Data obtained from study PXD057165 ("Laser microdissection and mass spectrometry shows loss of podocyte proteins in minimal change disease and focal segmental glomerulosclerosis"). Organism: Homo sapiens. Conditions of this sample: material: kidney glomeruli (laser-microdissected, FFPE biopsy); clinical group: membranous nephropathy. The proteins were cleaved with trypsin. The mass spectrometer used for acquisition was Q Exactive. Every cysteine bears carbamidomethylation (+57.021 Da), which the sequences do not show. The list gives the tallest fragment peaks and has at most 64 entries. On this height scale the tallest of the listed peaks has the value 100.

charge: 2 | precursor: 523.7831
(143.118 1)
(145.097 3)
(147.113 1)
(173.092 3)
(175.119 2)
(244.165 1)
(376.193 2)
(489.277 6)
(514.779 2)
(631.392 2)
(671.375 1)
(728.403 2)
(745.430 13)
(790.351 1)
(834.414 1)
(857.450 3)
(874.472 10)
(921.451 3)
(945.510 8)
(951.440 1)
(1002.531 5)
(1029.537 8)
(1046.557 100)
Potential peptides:
  TAENK[Methyl]LSNR 90%
Chemical formula: C42H75N15O16 | Precursor mass error: +0.0 ppm | Protein: Exostosin-2 (EXT2, Q93063) | Organism: Homo sapiens
Fragment assignments: y1 at 175.119 | y3 at 376.193 | y4 at 489.277 | y5 at 631.392 | y6 at 745.430 | y7 at 874.472 | y8 at 945.510 | b2 at 173.092 | b6 at 671.375 | y6-NH3 at 728.403 | y7-NH3 at 857.450 | a2 at 145.097 | prec-H2O²⁺ at 514.779 | prec at 1046.557